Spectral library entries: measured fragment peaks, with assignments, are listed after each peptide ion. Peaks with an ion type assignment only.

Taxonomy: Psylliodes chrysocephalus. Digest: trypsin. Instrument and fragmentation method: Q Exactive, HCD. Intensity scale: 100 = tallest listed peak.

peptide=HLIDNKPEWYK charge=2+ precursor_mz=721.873
  110.072[50] H immonium
  129.102[32] y1-H2O+
  130.087[3] y1-NH3+
  136.076[12] Y immonium
  147.113[12] y1+
  159.091[3] W immonium
  223.155[58] a2+
  251.150[100] b2+
  310.176[15] y2+
  346.222[16] b3-H2O+
  364.234[12] b3+
  479.259[11] b4+
  496.258[9] y3+
  648.819[4] b10++
  649.323[4] b10++ M+1
  653.342[9] y10++
  712.862[12] parent-H2O++
  947.484[3] b8+
  964.483[7] y7+
  1079.508[14] y8+
  1192.599[48] y9+
  1305.678[12] y10+
Certainty: 99%

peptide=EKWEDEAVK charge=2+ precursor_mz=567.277
  84.081[17] K-NH3 immonium
  129.102[100] y1-H2O+
  130.086[15] y1-NH3+
  147.113[31] y1+
  159.091[5] W immonium
  240.134[61] b2-H2O+
  246.181[8] y2+
  258.144[3] b2+
  317.216[4] y3+
  426.213[3] b3-H2O+
  444.227[4] b3+
  446.257[12] y4+
  502.754[5] y8++
  558.271[58] parent-H2O++
  561.284[5] y5+
  670.273[3] b5-H2O+
  672.317[3] y6-H2O+
  690.335[18] y6+
  870.362[2] b7-H2O+
  876.411[52] y7+
Certainty: 99%

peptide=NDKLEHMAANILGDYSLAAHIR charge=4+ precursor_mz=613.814
  173.127[11] int(SL-CO)
  175.119[30] y1+
  185.128[15] int(LA)
  186.087[12] int(AN)
  199.180[21] int(IL-CO)
  200.139[21] int(NI-CO)
  201.123[13] int(SL)
  213.135[8] y3++
  227.174[10] int(IL)
  228.134[22] int(NI)
  230.076[9] b2+
  257.124[10] int(AAN)
  284.169[15] y5++
  286.138[14] int(LGD)
  288.202[18] y2+
  299.171[9] int(ANI)
  340.713[14] y6++
  341.217[30] int(NIL)
  369.181[29] b6++
  384.230[10] y7++
  412.254[30] int(ANIL)
  425.261[30] y3+
  434.701[10] b7++
  465.759[12] y8++
  470.225[17] b8++
  496.299[61] y4+
  505.739[16] b9++
  551.784[21] y10++
  554.247[13] b10-NH3++
  562.762[69] b10++
  567.337[100] y5+
  600.296[9] b5+
  608.323[23] y11++
  610.790[10] b11-NH3++
  619.305[44] b11++
  680.420[48] y6+
  709.366[11] a6+
  737.357[21] b6+
  761.870[34] b14++
  767.459[63] y7+
  930.519[22] y8+
  1102.558[45] y10+
  1124.507[8] b10+
  1215.632[12] y11+
Certainty: 99%

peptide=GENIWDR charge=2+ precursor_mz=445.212
  84.045[7] E-H2O immonium
  86.097[100] L/I immonium
  87.056[14] N immonium
  88.040[3] D immonium
  102.056[11] E immonium
  158.092[5] y1-NH3+
  159.077[44] a2+
  159.091[5] W immonium
  175.119[43] y1+
  187.071[36] b2+
  200.140[20] int(NI-CO)
  228.134[5] int(NI)
  290.146[18] y2+
  301.114[21] b3+
  476.225[49] y3+
  589.311[10] y4+
  703.348[15] y5+
Certainty: 98%

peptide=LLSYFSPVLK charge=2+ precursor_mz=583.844
  84.081[9] K-NH3 immonium
  86.097[97] L/I immonium
  120.081[100] F immonium
  129.102[21] y1-H2O+
  130.087[10] y1-NH3+
  136.076[18] Y immonium
  147.113[22] y1+
  199.180[77] a2+
  201.123[8] int(LS)
  223.108[10] int(SY-CO)
  227.176[26] b2+
  251.102[7] int(SY)
  260.198[10] y2+
  272.175[6] y5++
  314.207[6] b3+
  456.318[18] y4+
  543.349[10] y5+
  690.417[16] y6+
  853.488[7] y7+
  940.513[45] y8+
  1053.586[5] y9+
Certainty: 99%